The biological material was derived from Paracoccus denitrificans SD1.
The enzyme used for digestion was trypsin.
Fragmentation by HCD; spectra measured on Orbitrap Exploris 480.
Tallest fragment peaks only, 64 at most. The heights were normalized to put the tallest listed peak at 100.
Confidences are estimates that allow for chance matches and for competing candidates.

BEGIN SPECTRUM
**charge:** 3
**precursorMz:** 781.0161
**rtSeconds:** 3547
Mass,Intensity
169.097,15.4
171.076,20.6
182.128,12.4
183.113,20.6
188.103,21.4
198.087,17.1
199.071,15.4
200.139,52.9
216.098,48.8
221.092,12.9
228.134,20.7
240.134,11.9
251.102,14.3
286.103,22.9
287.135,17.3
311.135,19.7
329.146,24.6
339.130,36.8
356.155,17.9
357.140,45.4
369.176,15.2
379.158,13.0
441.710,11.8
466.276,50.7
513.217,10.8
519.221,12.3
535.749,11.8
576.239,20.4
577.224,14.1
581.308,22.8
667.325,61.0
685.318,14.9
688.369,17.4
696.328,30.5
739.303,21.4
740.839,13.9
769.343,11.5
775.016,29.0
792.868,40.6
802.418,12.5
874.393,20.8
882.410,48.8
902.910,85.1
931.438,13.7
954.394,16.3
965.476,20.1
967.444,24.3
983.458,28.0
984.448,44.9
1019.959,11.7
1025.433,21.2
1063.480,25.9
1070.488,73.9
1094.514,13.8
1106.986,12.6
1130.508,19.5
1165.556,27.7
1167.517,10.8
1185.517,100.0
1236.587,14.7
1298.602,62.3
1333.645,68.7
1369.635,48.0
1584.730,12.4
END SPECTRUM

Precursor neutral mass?
2340.026 Da, obtained as 3 × (m/z − 1.00728).

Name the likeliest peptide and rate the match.
* QSSAYGYSQALDSTWDDYRK | confident, 99%

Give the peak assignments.
466.276,y3
581.308,y4
696.328,y5
882.410,y6
441.710,y6^2
983.458,y7
1070.488,y8
535.749,y8^2
1185.517,y9
1298.602,y10
1369.635,y11
685.318,y11^2
1584.730,y13
792.868,y13^2
874.393,y14^2
902.910,y15^2
984.448,y16^2
1019.959,y17^2
1063.480,y18^2
1106.986,y19^2
216.098,b2
1167.517,y9-H2O
740.839,y12-NH3^2
198.087,b2-H2O
199.071,b2-NH3
286.103,b3-NH3
356.155,b4-H2O
357.140,b4-NH3
519.221,b5-H2O
576.239,b6-H2O
577.224,b6-NH3
739.303,b7-H2O
954.394,b9-H2O
1025.433,b10-H2O
188.103,a2
775.016,prec-H2O^3
221.092,int. YG
251.102,int. YS
287.135,int. SQA

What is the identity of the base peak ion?
m/z 1185.517 is identified as y9, representing the last 9 residues (DSTWDDYRK), charge 1+.